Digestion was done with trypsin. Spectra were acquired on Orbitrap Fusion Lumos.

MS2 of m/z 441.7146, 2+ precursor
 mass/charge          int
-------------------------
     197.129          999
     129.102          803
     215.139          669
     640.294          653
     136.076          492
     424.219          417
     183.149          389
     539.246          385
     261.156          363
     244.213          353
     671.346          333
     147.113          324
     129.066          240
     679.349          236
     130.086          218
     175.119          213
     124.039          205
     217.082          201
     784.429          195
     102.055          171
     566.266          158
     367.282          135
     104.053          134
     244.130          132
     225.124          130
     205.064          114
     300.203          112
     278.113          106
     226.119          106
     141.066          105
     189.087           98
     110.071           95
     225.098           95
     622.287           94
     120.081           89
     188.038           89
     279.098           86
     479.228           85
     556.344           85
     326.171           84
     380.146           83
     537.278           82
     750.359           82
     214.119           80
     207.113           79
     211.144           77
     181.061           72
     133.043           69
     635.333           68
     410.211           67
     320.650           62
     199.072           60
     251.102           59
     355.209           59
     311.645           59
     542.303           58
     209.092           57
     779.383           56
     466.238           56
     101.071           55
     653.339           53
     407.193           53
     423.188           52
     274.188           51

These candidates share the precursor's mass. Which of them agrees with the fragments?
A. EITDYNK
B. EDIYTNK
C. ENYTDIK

A
Ion types: b and y; matched: 6 for A, 2 for B and 1 for C.

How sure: 99%
Labelled peaks:
102.055	a1
129.102	y1-H2O
130.086	y1-NH3
136.076	Imm-Y
147.113	y1
215.139	a2
225.124	b2-H2O
244.130	y2-NH3
261.156	y2
311.645	y5-H2O 2+
320.650	y5 2+
326.171	b3-H2O
380.146	int. TDY
407.193	y3-NH3
424.219	y3
539.246	y4
622.287	y5-H2O
640.294	y5